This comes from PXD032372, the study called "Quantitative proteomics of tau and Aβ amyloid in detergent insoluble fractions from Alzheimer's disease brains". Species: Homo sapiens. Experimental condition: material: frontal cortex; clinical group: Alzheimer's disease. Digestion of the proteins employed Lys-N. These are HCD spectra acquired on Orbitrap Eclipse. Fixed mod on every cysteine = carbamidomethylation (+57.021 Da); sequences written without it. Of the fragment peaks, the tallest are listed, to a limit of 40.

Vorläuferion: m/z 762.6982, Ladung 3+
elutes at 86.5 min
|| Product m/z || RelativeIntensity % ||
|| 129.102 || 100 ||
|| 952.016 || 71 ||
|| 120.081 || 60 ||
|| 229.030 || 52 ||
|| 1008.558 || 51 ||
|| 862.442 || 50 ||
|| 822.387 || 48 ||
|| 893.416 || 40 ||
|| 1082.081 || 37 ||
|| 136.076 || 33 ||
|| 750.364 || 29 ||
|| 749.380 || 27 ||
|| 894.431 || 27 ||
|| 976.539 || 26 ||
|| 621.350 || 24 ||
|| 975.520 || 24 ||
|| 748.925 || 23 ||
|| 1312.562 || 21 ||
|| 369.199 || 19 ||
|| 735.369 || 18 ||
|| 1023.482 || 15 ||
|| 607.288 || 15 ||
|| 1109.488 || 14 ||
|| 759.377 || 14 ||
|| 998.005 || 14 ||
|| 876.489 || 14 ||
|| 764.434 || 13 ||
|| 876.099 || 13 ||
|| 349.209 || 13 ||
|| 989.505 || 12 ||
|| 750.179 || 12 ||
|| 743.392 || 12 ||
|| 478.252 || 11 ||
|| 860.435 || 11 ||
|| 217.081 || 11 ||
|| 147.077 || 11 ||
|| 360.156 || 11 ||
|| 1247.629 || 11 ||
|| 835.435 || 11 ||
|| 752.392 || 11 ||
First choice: KFNPFDLISDSEASQEETTK, probability 0.90
PTMs: none | Precursor error: +1.2 ppm | Intensity explained: 38% | Protein match: Protein piccolo (PCLO, Q9Y6V0) | Organism: Homo sapiens | Measured neutral mass: 2285.073 Da
Labelled peaks: y3 +TTK 349.209, y4 +E 478.252, y5 +E 607.288, y7 +SQ 822.387, y8 +A 893.416, y10 +SE 1109.488, b7 862.442, b8 +I 975.520, y1-18 129.102, int. PFD 360.156, imm. F 120.081